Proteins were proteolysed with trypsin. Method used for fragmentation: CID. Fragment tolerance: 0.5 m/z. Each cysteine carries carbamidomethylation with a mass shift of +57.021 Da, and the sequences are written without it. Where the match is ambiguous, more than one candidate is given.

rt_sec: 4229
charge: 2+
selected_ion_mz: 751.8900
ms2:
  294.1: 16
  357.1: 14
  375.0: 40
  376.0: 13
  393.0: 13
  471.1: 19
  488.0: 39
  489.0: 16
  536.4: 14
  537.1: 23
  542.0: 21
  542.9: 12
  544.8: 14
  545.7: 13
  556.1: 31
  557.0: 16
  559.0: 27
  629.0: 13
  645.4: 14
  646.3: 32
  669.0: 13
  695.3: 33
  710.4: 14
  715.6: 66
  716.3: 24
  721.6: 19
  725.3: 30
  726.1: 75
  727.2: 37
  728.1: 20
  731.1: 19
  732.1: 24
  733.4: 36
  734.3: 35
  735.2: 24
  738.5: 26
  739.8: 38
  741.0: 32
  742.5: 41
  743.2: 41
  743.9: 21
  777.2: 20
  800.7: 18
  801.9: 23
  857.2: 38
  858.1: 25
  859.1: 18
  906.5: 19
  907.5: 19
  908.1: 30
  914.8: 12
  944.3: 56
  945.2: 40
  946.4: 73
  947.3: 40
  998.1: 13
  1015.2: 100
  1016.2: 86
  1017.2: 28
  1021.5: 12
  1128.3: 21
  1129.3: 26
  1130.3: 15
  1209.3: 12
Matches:
  NPYIASMGIYVFK (99%)
Modified residues: none
Theoretical neutral mass: 1501.7639 Da
Precursor error: +1.0 ppm
Share of listed intensity explained: 43%
Residues whose order the peaks leave open: N1-Y3, F12-K13
What each peak is: y9 (1015.2), y6 (726.1), y8 (944.3), prec-H2O++ (742.5), y8 isotope (945.2), b3 (375.0), b4 (488.0), y7 (857.2), y6 isotope (727.2), y11++ or b6 (646.3), y4 (556.1), b5 (559.0), y7 isotope (858.1), b5-NH3 (542.0), y10 (1128.3), b7 (777.2), b4-NH3 (471.1), y2 (294.1), b4 isotope (489.0), b3-H2O (357.1), y3 (393.0), y5 (669.0), b6-NH3 (629.0), b3 isotope (376.0), b11 (1209.3)